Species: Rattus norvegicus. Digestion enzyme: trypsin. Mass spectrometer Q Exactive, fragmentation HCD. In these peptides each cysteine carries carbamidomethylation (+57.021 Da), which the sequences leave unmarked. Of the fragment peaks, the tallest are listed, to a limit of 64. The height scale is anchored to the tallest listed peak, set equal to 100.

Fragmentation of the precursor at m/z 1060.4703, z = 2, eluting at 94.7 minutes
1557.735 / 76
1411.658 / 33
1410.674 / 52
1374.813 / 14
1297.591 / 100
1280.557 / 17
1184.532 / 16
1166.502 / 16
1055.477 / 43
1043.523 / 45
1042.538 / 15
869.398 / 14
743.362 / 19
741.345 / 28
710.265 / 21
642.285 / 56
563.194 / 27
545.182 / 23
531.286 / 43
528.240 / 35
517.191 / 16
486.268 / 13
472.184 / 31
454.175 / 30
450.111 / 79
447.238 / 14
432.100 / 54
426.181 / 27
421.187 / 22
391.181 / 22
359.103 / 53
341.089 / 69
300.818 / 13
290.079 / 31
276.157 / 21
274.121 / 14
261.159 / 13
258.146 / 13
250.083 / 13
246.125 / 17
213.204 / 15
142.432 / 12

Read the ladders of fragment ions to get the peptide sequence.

Precursor neutral mass is 2118.926 Da (m/z 1060.4703, charge state 2+).

y-ion ladder, read starting at the C-terminus, from H2O plus a proton (19.018):
y2 276.157: +257.139 = a gap that fits E + K, or R + T (order open)
y3 391.181: +115.024 = D
y4 528.240: +137.059 = H
y5 642.285: +114.045 = N
y6 741.345: +99.060 = V
y7 869.398: +128.053 = Q
y8 1055.477: +186.079 = W
y10 1297.591: +242.114 = a gap that fits E + L/I, or N + Q (order open)
y11 1410.674: +113.083 = L/I
y12 1557.735: +147.061 = F
From the last y ion to the intact peptide (MH+): 562.20 = residues left unassigned

b series from the N-terminal end, starting value H+ (1.007):
b2 290.079: +289.072 = a gap that fits C(+57.02) + E (order open)
b3 450.111: +160.032 = C(+57.02)
b4 563.194: +113.083 = L/I
b5 710.265: +147.071 = F

Partial sequence: <289.072>CLFL<242.114>WQVNHD<257.139>. L is written for L/I.

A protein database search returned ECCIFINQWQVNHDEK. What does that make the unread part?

Gap 289.072 -> EC[Carbamidomethyl] (289.073)
Gap 242.114 -> NQ (242.102)
Gap 257.139 -> EK (257.138)
Calculated mass 2118.925 Da; observed 2118.926 Da.

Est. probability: 0.99
Marked peaks: 276.157 (y2 +EK), 391.181 (y3 +D), 528.240 (y4 +H), 642.285 (y5 +N), 741.345 (y6 +V), 869.398 (y7 +Q), 1055.477 (y8 +W), 1297.591 (y10 +NQ), 1410.674 (y11 +I), 1557.735 (y12 +F), 290.079 (b2 +EC), 450.111 (b3 +C), 563.194 (b4 +I), 710.265 (b5 +F), 258.146 (y2-H2O), 1166.502 (y9-NH3), 1280.557 (y10-NH3), 432.100 (b3-H2O), 545.182 (b4-H2O), 246.125 (int CI-CO), 261.159 (int IF), 274.121 (int CI), 421.187 (int CIF)